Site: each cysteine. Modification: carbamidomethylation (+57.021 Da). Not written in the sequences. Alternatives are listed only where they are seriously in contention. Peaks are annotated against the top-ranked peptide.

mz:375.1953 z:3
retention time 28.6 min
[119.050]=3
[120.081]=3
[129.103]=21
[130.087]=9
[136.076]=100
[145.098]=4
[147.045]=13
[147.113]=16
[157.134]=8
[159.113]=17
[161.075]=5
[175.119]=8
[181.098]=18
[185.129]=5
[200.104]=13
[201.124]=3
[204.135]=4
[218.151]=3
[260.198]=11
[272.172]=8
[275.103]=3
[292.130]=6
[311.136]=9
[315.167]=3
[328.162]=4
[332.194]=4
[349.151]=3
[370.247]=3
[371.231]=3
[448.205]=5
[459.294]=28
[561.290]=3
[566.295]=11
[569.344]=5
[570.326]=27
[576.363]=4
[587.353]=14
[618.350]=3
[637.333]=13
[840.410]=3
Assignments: 129.103 [y1-H2O] | 130.087 [y1-NH3] | 136.076 [imm. Y] | 147.113 [y1] | 159.113 [a2] | 315.167 [internal DAK] | 840.410 [y7]
Proposed sequence: SVPSYEDAKK (weak)
Observed mass: 1122.564 Da

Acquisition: Source species: Bombyx mori. Protease used: trypsin. Instrument = Orbitrap Exploris 480; fragmentation = HCD.